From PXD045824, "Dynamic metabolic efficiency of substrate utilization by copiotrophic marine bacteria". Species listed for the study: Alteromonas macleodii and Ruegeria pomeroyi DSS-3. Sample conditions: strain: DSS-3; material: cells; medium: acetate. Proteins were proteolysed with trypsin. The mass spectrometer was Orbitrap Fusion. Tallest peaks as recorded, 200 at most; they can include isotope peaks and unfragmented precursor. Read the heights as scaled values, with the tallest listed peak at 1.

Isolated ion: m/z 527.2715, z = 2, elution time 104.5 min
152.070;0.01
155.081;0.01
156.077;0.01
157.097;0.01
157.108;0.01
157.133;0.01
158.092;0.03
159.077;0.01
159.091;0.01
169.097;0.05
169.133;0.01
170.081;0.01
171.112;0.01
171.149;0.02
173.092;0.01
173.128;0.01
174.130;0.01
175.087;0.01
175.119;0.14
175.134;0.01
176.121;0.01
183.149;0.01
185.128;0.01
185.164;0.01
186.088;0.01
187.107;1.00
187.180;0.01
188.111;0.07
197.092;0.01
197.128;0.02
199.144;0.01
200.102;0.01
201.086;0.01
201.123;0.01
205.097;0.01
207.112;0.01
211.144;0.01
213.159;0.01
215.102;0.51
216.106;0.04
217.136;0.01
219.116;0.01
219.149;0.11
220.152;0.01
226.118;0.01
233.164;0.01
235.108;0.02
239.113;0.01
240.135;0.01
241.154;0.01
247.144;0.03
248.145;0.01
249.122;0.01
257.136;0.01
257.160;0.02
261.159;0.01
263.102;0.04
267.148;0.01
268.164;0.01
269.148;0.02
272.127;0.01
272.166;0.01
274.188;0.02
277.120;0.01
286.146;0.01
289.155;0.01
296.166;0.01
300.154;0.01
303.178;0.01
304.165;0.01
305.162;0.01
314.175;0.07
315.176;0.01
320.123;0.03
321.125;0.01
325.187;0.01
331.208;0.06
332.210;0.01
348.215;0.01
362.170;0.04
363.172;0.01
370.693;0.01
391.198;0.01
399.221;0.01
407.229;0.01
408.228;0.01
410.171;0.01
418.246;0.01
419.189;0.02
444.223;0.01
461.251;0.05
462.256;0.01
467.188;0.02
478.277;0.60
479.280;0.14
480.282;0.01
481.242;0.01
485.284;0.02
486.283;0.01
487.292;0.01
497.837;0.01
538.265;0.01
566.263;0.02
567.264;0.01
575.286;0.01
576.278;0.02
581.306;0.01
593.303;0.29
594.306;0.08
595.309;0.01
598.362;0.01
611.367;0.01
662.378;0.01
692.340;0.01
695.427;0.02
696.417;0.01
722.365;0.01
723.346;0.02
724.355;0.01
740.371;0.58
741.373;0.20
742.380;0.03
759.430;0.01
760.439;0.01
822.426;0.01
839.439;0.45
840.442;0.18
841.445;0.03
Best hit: DVVFDFGVR, probability 0.99
Formula: C49H72N12O14; Precursor mass error: -0.6 ppm; Matched intensity: 90%; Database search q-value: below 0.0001; Protein match: PaxA, putative (SPO0227, Q5LX13); Residues: 389-397; Precursor neutral mass: 1052.528 Da; Residues the ladder does not order: D1-V2
Assigned peaks:
157.10 → int GV
157.11 → y1-H2O
158.09 → y1-NH3
171.15 → int VV-CO
175.12 → y1
176.12 → y1 13C
187.11 → a2
188.11 → a2 13C
197.09 → b2-H2O
199.14 → int VV
205.10 → int FG
215.10 → b2
216.11 → b2 13C
219.15 → int VF-CO
220.15 → int VF-CO 13C
235.11 → int FD-CO
247.14 → int VF
248.15 → int VF 13C
257.16 → y2-NH3
263.10 → int FD
274.19 → y2
304.17 → int FGV
320.12 → int DFG
321.13 → int DFG 13C
331.21 → y3
332.21 → y3 13C
362.17 → int VFD
363.17 → int VFD 13C
370.69 → y6²⁺
410.17 → int FDF
419.19 → int DFGV
461.25 → y4-NH3
462.26 → y4-NH3 13C
478.28 → y4
479.28 → y4 13C
480.28 → y4 13C2
576.28 → y5-NH3
593.30 → y5
594.31 → y5 13C
595.31 → y5 13C2
722.37 → y6-H2O
740.37 → y6
741.37 → y6 13C
742.38 → y6 13C2
839.44 → y7
840.44 → y7 13C
841.45 → y7 13C2